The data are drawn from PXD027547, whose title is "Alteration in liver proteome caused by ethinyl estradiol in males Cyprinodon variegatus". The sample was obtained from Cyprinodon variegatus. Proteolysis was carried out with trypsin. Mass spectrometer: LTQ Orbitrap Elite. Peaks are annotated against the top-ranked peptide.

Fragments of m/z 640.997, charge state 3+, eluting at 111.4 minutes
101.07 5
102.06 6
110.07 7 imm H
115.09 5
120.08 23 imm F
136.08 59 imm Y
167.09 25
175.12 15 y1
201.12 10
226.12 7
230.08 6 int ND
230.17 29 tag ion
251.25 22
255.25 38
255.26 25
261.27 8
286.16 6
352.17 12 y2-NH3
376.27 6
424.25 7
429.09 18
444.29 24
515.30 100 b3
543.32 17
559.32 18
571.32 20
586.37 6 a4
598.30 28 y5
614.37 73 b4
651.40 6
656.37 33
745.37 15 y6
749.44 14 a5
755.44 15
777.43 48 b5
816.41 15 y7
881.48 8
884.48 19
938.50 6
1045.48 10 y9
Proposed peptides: {"(+229.16)-LGDVYVNDAFGTAH(+57.02)R": 0.75, "anything else": 0.25}